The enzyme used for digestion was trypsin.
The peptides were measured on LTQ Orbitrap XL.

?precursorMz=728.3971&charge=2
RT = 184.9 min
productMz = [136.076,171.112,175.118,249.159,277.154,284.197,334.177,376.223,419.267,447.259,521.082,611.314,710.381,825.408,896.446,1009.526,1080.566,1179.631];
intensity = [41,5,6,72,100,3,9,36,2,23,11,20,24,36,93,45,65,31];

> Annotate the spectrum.
y1 (175.118) | y5 (611.314) | y6 (710.381) | y7 (825.408) | y8 (896.446) | y9 (1009.526) | y10 (1080.566) | y11 (1179.631) | b2 (277.154) | b3 (376.223) | b4 (447.259) | a2 (249.159) | a4 (419.267) | internal-VA (171.112) | internal-VAI (284.197) | internal-YVA (334.177) | Imm-Y (136.076)

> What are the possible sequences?
- LYVAIADVSSYVR (99%)

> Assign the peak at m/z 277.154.
Identity of m/z 277.154: b2 - the first 2 residues (LY), charge 1+.

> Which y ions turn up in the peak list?
y1, y5, y6, y7, y8, y9, y10 and y11.

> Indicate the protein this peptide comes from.
Ribonuclease R (rnr, Q88DE6), residues 304 to 316.